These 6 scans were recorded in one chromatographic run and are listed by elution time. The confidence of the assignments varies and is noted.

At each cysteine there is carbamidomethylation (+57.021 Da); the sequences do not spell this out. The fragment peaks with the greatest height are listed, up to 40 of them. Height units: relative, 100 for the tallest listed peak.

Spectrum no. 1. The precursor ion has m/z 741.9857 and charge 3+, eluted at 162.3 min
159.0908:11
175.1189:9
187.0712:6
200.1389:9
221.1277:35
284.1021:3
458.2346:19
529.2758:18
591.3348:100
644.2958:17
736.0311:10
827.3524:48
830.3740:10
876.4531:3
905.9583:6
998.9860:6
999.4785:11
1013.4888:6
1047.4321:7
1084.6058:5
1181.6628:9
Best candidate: AAQDTLNEDFAGCWDAPGER with an M+1 precursor (fairly high)
Ion assignments:
159.0908:11 "imm(W)"
175.1189:9 "y1"
187.0712:6 "n/a"
200.1389:9 "n/a"
221.1277:35 "n/a"
284.1021:3 "n/a"
458.2346:19 "y4"
529.2758:18 "y5"
591.3348:100 "n/a"
644.2958:17 "y6"
736.0311:10 "n/a"
827.3524:48 "n/a"
830.3740:10 "y7"
876.4531:3 "n/a"
905.9583:6 "n/a"
998.9860:6 "n/a"
999.4785:11 "n/a"
1013.4888:6 "n/a"
1047.4321:7 "y9"
1084.6058:5 "n/a"
1181.6628:9 "n/a"

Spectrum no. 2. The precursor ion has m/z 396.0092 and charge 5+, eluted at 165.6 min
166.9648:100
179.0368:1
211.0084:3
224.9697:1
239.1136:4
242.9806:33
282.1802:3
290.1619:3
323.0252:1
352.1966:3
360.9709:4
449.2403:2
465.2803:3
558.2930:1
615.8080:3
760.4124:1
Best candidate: HTLLMFDAFHDVAEKAK with an M+3 precursor (fairly high)
Ion assignments:
166.9648:100 "n/a"
179.0368:1 "n/a"
211.0084:3 "n/a"
224.9697:1 "n/a"
239.1136:4 "b2"
242.9806:33 "n/a"
282.1802:3 "n/a"
290.1619:3 "n/a"
323.0252:1 "n/a"
352.1966:3 "b3"
360.9709:4 "n/a"
449.2403:2 "y8²⁺"
465.2803:3 "b4"
558.2930:1 "y10²⁺"
615.8080:3 "y11²⁺"
760.4124:1 "y7"

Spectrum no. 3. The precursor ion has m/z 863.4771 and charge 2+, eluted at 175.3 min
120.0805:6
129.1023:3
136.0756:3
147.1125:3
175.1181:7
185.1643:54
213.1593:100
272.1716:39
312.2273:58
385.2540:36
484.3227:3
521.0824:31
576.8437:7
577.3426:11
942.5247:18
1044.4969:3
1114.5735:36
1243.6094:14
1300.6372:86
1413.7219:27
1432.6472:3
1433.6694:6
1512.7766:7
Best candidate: LVVLGEGDSEEIVLPR with an M+1 precursor (high)
Ion assignments:
120.0805:6 "n/a"
129.1023:3 "n/a"
136.0756:3 "n/a"
147.1125:3 "n/a"
175.1181:7 "y1"
185.1643:54 "a2"
213.1593:100 "b2"
272.1716:39 "y2"
312.2273:58 "b3"
385.2540:36 "y3"
484.3227:3 "y4"
521.0824:31 "n/a"
576.8437:7 "n/a"
577.3426:11 "n/a"
942.5247:18 "y8"
1044.4969:3 "n/a"
1114.5735:36 "y10"
1243.6094:14 "y11"
1300.6372:86 "y12"
1413.7219:27 "y13"
1432.6472:3 "n/a"
1433.6694:6 "n/a"
1512.7766:7 "y14"

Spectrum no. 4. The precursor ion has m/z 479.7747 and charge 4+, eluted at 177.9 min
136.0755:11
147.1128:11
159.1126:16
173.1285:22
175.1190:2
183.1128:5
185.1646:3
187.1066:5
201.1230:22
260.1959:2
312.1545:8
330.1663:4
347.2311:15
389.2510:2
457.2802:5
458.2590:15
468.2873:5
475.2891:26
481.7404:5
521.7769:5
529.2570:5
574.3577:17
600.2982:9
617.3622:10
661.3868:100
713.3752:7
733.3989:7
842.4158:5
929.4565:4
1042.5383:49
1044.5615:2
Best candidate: LSELAKVEGDVISVQSLK with an M+1 precursor (high)
Ion assignments:
136.0755:11 "n/a"
147.1128:11 "y1"
159.1126:16 "int SV-CO"
173.1285:22 "a2"
175.1190:2 "n/a"
183.1128:5 "b2-H2O"
185.1646:3 "n/a"
187.1066:5 "int SV"
201.1230:22 "b2"
260.1959:2 "y2"
312.1545:8 "b3-H2O"
330.1663:4 "b3"
347.2311:15 "y3"
389.2510:2 "n/a"
457.2802:5 "y4-H2O"
458.2590:15 "y4-NH3"
468.2873:5 "n/a"
475.2891:26 "y4"
481.7404:5 "n/a"
521.7769:5 "b10²⁺"
529.2570:5 "n/a"
574.3577:17 "y5"
600.2982:9 "n/a"
617.3622:10 "n/a"
661.3868:100 "y6"
713.3752:7 "n/a"
733.3989:7 "n/a"
842.4158:5 "n/a"
929.4565:4 "n/a"
1042.5383:49 "b10"
1044.5615:2 "n/a"

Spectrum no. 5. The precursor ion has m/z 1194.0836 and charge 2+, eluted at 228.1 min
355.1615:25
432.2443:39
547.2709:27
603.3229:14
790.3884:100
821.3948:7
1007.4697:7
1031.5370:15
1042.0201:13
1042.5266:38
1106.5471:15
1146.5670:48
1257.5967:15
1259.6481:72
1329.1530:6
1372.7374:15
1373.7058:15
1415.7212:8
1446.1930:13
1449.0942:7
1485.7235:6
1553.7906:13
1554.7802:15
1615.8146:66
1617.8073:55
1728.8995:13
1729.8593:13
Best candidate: TDSPEQLDQLLDQIGSVDGVEK with an M+1 precursor (fairly high)
Ion assignments:
355.1615:25 "int PEQ"
432.2443:39 "y4"
547.2709:27 "y5"
603.3229:14 "n/a"
790.3884:100 "y8"
821.3948:7 "n/a"
1007.4697:7 "n/a"
1031.5370:15 "y10"
1042.0201:13 "y19²⁺"
1042.5266:38 "y19²⁺ iso1"
1106.5471:15 "n/a"
1146.5670:48 "y11"
1257.5967:15 "n/a"
1259.6481:72 "y12"
1329.1530:6 "n/a"
1372.7374:15 "y13"
1373.7058:15 "n/a"
1415.7212:8 "n/a"
1446.1930:13 "n/a"
1449.0942:7 "n/a"
1485.7235:6 "n/a"
1553.7906:13 "n/a"
1554.7802:15 "n/a"
1615.8146:66 "y15"
1617.8073:55 "n/a"
1728.8995:13 "y16"
1729.8593:13 "n/a"

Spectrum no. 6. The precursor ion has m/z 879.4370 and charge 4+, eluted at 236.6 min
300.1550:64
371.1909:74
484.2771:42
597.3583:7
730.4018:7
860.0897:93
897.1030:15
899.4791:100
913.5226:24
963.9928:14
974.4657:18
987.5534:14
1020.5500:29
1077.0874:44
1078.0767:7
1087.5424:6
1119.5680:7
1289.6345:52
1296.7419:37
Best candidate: IAEAYFLQPPSVMQGHVGLDCLLDEAYLAHR with an M+1 precursor (low)
Ion assignments:
300.1550:64 "n/a"
371.1909:74 "n/a"
484.2771:42 "n/a"
597.3583:7 "n/a"
730.4018:7 "y6"
860.0897:93 "y23³⁺"
897.1030:15 "n/a"
899.4791:100 "n/a"
913.5226:24 "n/a"
963.9928:14 "n/a"
974.4657:18 "y8"
987.5534:14 "n/a"
1020.5500:29 "n/a"
1077.0874:44 "n/a"
1078.0767:7 "n/a"
1087.5424:6 "y9"
1119.5680:7 "n/a"
1289.6345:52 "y23²⁺"
1296.7419:37 "n/a"

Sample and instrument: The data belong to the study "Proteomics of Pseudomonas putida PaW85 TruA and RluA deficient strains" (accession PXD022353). Sample from Pseudomonas putida KT2440. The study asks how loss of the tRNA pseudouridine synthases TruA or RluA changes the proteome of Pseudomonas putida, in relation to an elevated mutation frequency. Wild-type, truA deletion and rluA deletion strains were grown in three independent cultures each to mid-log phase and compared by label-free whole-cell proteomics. Cells grown in M9 glucose + casamino acids to mid-log (OD580 ~1.0); whole-cell proteome trypsin digested; label-free LC-MS/MS on Agilent 1200 nanoLC with LTQ Orbitrap XL; MaxQuant/Perseus quantification. The sample: strain: PaW85 (KT2440 isogenic); material: whole cells; genotype: wild type; medium: M9 glucose + casamino acids; time: mid-log phase. Proteolysis was carried out with trypsin. The mass spectrometer was LTQ Orbitrap XL.